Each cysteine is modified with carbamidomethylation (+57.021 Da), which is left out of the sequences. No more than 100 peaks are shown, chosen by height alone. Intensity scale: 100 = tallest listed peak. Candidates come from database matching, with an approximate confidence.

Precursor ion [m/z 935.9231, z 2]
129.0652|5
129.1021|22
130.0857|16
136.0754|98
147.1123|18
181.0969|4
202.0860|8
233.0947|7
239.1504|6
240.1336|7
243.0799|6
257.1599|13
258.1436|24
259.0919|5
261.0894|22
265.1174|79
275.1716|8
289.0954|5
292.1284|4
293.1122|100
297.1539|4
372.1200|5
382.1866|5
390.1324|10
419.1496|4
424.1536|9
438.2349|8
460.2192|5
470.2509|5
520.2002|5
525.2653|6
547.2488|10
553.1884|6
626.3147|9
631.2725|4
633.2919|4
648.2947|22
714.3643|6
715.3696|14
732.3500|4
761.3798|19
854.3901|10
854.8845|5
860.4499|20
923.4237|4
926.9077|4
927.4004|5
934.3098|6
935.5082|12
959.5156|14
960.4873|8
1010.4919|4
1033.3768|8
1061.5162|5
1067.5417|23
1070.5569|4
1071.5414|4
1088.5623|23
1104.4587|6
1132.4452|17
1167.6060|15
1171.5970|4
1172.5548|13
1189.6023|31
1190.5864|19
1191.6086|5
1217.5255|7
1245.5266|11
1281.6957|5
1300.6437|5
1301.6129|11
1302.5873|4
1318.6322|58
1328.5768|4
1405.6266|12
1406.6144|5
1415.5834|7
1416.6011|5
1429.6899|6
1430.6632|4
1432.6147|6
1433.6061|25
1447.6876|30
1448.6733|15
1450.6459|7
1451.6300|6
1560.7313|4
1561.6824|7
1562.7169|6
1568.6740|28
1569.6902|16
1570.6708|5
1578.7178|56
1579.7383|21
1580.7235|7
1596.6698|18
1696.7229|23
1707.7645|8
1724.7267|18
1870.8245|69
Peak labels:
147.1123: y1 +K
275.1716: y2 +Q
438.2349: y3 +Y
525.2653: y4 +S
626.3147: y5 +T
1088.5623: y9
1189.6023: y10 +T
1447.6876: y12 +EE
1578.7178: y13 +M
1707.7645: y14 +E
854.3901: y14 2+
293.1122: b2 +YE
424.1536: b3 +M
934.3098: b7
1033.3768: b8 +V
1132.4452: b9 +V
1245.5266: b10 +I
1433.6061: b12 +TS
1596.6698: b13 +Y
1724.7267: b14 +Q
129.1021: y1-H2O
130.0857: y1-NH3
257.1599: y2-H2O
258.1436: y2-NH3
1171.5970: y10-H2O
1300.6437: y11-H2O
1301.6129: y11-NH3
1429.6899: y12-H2O
1430.6632: y12-NH3
1560.7313: y13-H2O
1328.5768: b11-H2O
265.1174: a2
1217.5255: a10
1568.6740: a13
1696.7229: a14
926.9077: prec-H2O 2+
927.4004: prec-NH3 2+
1870.8245: prec
233.0947: internal EM-CO
243.0799: internal EM-H2O
259.0919: internal EE
261.0894: internal EM
292.1284: internal YQ
372.1200: internal EME-H2O
390.1324: internal EME
136.0754: imm. Y
854.8845: y14 2+ isotope
1569.6902: a13 isotope
Proposed peptides:
1. YEMEETEVVITSYQK with a sodium ion in place of a proton (+21.982 Da); the site is not settled, probability 90%
Protein match: Non-muscle caldesmon (Cald1, Q62736)
Protein positions: 154-168
Precursor neutral mass: 1869.832 Da

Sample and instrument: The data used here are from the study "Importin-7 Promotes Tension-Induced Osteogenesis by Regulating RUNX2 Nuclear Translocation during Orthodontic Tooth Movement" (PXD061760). Sample source (organism): Rattus norvegicus. Conditions of this sample: material: bone marrow mesenchymal stem cells (lysate); pull-down: anti-IPO7 antibody; extract: immunoprecipitate. The peptides come from proteins digested with trypsin. Instrument: Q Exactive. Fragments with a clear isotope pattern were recalculated as singly charged ions.